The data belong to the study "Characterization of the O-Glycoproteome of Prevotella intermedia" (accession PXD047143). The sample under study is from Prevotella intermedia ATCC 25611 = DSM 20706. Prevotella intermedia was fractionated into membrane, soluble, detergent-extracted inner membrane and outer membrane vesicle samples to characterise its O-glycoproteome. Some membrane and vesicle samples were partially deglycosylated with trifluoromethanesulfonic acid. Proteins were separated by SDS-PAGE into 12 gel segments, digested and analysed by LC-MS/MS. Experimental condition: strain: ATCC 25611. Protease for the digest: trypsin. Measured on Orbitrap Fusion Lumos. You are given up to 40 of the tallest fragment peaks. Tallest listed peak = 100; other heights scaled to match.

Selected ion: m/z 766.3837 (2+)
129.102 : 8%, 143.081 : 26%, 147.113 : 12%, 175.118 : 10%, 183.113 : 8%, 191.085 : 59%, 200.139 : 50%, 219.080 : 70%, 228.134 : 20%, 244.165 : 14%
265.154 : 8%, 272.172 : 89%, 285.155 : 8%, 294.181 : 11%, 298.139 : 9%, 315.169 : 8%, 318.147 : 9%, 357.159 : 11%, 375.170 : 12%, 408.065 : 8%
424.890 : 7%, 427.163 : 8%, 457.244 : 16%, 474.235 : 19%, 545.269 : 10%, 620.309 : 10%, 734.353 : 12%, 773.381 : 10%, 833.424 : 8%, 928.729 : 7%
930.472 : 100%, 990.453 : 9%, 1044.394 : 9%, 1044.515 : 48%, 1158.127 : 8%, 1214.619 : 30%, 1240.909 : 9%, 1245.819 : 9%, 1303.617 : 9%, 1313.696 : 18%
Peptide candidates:
1. SMVGLNPVNYYFK	99%
Calculated monoisotopic mass: 1530.7541 Da
Error: -0.8 ppm
Explained intensity: 66%
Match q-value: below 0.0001
Neutral mass: 1530.753 Da
Order not fixed by the main ion series: S1-M2
Explained peaks: y1-H2O (129.102) | y1 (147.113) | a2 (191.085) | int LN-CO (200.139) | b2 (219.080) | int LN (228.134) | int GLN (285.155) | y2 (294.181) | b3 (318.147) | b4-H2O (357.159) | b4 (375.170) | y3 (457.244) | int PVNY (474.235) | y4 (620.309) | y5 (734.353) | y6 (833.424) | y7 (930.472) | y8 (1044.515) | y10 (1214.619) | y11 (1313.696)